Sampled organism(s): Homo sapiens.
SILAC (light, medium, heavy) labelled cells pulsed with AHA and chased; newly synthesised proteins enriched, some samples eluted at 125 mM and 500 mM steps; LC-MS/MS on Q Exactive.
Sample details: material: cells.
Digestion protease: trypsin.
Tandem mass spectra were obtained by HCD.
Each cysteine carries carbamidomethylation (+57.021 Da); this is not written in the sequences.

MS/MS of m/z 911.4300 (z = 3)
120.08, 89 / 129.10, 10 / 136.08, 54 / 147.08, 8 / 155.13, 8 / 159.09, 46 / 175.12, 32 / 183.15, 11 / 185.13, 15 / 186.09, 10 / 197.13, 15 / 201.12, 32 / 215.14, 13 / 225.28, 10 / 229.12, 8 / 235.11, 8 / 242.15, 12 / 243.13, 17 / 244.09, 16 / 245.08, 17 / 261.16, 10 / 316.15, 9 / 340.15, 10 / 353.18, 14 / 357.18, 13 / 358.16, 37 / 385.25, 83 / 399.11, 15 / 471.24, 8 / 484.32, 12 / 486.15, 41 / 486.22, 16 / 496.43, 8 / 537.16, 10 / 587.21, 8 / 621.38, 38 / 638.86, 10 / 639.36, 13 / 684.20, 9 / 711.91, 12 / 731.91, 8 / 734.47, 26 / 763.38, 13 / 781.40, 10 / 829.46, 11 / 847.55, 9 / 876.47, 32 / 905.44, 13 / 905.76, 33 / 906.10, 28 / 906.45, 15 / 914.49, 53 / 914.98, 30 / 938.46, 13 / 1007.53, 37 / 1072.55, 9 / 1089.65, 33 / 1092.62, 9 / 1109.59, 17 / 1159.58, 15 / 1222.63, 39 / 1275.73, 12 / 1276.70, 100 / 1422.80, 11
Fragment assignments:
y1 +R: 175.12
y3 +PL: 385.25
y4 +V: 484.32
y5 +H: 621.38
y6 +L: 734.47
y7 +L: 847.55
y9 +NQ: 1089.65
y10 +W: 1275.73
y11 +F: 1422.80
y11 2+: 711.91
y15 2+: 914.49
y16 2+ +W: 1007.53
b2 +QG: 186.09
b4-NH3: 399.11
b5-NH3: 486.15
precursor-H2O 3+: 905.44
precursor-NH3 3+: 905.76
int(VP): 197.13
int(SF): 235.11
int(QL): 242.15
Imm-F: 120.08
Imm-W: 159.09
ID: QGDDSSEWGNSFFWNQLLHVPLR
Match confidence: 0.99
Formula: C124H174N34O37
Theoretical neutral mass: 2731.2779 Da
Precursor error: -3.6 ppm
Bond coverage: 12 of 22